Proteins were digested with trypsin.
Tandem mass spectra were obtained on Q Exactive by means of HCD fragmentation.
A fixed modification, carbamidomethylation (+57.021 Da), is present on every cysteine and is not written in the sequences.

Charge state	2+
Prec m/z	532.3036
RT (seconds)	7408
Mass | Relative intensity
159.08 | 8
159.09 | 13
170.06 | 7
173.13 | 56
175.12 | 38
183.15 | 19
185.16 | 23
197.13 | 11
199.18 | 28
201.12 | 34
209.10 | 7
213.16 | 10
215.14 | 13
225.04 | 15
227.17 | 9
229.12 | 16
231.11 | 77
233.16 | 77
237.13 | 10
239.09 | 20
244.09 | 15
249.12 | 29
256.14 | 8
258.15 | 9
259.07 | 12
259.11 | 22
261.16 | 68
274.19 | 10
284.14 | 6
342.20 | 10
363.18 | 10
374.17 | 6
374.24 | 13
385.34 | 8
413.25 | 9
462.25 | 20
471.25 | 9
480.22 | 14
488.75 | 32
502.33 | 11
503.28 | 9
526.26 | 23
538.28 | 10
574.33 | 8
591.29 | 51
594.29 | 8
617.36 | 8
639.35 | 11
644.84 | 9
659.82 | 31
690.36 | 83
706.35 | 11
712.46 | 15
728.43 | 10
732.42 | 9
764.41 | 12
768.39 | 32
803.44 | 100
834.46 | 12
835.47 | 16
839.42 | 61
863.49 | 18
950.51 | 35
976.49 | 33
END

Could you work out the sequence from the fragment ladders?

Converting the precursor at m/z 532.3036 (2+) to neutral mass gives 1062.593 Da.

y ladder, read from the C-terminal end, beginning with water plus a proton (19.018):
y1 175.12: +156.10 = R
y3 363.18: +188.06 = a gap that fits G + M, or S + T (order open)
y4 462.25: +99.07 = V
y5 591.29: +129.04 = E
y6 690.36: +99.07 = V
y7 803.44: +113.08 = L/I
y8 950.51: +147.07 = F
What is left from the last y ion to MH+: 113.09 = L/I

Series: b; read from: N-terminus; start: a proton (1.007):
b2 261.16: +260.15 = a gap that fits F + L/I (order open)
b3 374.24: +113.08 = L/I

What the steps support is LFLVEV<188.06>R; they leave the rest open. I and L are not distinguished.

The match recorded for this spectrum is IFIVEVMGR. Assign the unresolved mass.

188.06 Da is MG, whose residues add up to 188.062.
Whole peptide: calculated 1062.590 Da, measured 1062.593.

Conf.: confident
Annotation:
175.12 y1
233.16 a2
261.16 b2
342.20 IVE internal
363.18 y3
374.24 b3
462.25 y4
591.29 y5
690.36 y6
803.44 y7
950.51 y8
Apparently also in the isolation window: EFGGEVHAEISYTR (3+, m/z 532.26): y4 526.26, y5 639.35, y6 768.39, y7 839.42, y8 976.49